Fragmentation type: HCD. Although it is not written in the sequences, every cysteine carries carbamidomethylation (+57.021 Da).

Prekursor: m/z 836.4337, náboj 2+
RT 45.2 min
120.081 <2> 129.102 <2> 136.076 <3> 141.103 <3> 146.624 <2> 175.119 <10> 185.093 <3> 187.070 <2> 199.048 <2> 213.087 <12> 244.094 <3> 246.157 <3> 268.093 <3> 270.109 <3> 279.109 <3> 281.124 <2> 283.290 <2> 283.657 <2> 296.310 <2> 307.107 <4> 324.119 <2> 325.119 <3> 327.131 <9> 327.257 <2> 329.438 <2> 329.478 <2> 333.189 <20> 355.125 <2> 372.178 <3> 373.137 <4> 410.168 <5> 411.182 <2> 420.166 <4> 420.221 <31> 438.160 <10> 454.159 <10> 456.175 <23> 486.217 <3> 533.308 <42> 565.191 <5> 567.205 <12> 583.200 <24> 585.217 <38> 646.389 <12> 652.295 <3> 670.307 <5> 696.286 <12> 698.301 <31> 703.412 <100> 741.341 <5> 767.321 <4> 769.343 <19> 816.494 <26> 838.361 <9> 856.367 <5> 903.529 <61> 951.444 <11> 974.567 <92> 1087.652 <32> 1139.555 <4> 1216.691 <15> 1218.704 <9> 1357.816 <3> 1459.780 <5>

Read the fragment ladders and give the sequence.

The neutral mass calculated from the precursor m/z 836.4337 and charge 2+ is 1670.853 Da.

y ions, from the C-terminus, starting at water plus a proton (19.018):
y1 175.119: +156.101 = R
y2 246.157: +71.038 = A
y3 333.189: +87.032 = S
y4 420.221: +87.032 = S
y5 533.308: +113.087 = L/I
y6 646.389: +113.081 = L/I
y7 703.412: +57.023 = G
y8 816.494: +113.082 = L/I
y9 903.529: +87.035 = S
y10 974.567: +71.038 = A
y11 1087.652: +113.085 = L/I
y12 1216.691: +129.039 = E
y? 1459.780: +243.089 = a mass that would fit D + Q, or E + N, or G + W
How far from the last y ion to MH+? 212.08 = a mass that would fit D + P

In the b series, reading runs from the N-terminus and begins at a proton (1.007):
b2 213.087: +212.080 = a mass that would fit D + P
b3 270.109: +57.022 = G
b4 327.131: +57.022 = G
b5 456.175: +129.044 = E
b6 585.217: +129.042 = E
b7 698.301: +113.084 = L/I
b8 769.343: +71.042 = A
b9 856.367: +87.024 = S
b? 1139.555: +283.188 = a stretch of undetermined residues

Result: [212.080 Da]GGEELASLGLLSSAR, incomplete where a mass is shown. L stands for leucine or isoleucine, which have the same mass.

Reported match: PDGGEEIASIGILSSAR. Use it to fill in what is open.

212.080 = PD (calculated 212.080)
The peptide's calculated mass is 1670.848 Da.

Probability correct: 99%
Peak annotations: 175.119 (y1); 246.157 (y2); 333.189 (y3); 420.221 (y4); 533.308 (y5); 646.389 (y6); 703.412 (y7); 816.494 (y8); 903.529 (y9); 974.567 (y10); 1087.652 (y11); 1216.691 (y12); 1459.780 (y15); 213.087 (b2); 270.109 (b3); 327.131 (b4); 456.175 (b5); 585.217 (b6); 698.301 (b7); 769.343 (b8); 856.367 (b9); 1139.555 (b12); 438.160 (b5-H2O); 567.205 (b6-H2O); 838.361 (b9-H2O); 951.444 (b10-H2O); 185.093 (a2); 670.307 (a7); 741.341 (a8); 187.070 (GE internal); 244.094 (GGE internal); 372.178 (EEI internal); 373.137 (GGEE internal)